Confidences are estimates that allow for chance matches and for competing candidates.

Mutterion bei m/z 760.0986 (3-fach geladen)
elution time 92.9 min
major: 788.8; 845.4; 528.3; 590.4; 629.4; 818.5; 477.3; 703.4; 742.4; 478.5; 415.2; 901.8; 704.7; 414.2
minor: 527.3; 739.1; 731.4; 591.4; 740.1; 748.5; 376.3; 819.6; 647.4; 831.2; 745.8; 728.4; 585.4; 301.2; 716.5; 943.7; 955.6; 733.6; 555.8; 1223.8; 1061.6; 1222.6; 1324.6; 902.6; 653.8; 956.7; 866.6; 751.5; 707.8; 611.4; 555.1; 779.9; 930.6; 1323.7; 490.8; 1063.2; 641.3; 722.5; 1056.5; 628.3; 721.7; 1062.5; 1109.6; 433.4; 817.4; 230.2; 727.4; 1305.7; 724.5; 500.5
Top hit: (tmt)-LQH(ox)LENELTHDIITK(tmt) [0.55]; or none of these [0.45]
Neutral mass: 2277.274 Da
Labelled peaks: b11^2 788.8, b12^2 845.4, y7^2 528.3, y3 590.4, y5 818.5, y2 477.3, y4 703.4, b13^2 901.8, b10^2 731.4, y3+i 591.4, y1 376.3, y5+i 819.6, y8^2 585.4, y6 955.6, b8 1222.6, b5 866.6, b7^2 555.1, b9 1323.7, b6^2 490.8, y7 1056.5, b7 1109.6, b9-H2O 1305.7

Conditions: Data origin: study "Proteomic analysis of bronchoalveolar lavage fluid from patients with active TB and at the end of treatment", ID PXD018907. Sample species: Homo sapiens. Protein cleavage by trypsin. Spectra from Orbitrap Fusion Lumos, fragmentation method CID. Fragments were measured at unit resolution, so match them within 0.5 m/z.